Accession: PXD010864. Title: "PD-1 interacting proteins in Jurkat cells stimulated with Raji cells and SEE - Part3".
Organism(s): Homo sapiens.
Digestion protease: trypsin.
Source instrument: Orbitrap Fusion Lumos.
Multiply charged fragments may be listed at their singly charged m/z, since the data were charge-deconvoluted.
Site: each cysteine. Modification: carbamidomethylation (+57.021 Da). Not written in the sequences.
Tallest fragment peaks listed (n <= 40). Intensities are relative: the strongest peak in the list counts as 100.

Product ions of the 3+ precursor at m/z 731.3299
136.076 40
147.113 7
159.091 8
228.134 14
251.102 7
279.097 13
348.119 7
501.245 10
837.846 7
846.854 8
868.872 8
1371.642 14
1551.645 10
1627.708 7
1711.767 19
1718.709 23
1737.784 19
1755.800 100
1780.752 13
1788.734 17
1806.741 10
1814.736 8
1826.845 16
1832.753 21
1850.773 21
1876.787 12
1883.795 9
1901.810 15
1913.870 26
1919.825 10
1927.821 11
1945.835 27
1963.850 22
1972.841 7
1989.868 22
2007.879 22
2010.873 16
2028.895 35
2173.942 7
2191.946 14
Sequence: no peptide assigned
Measured neutral mass: 2190.968 Da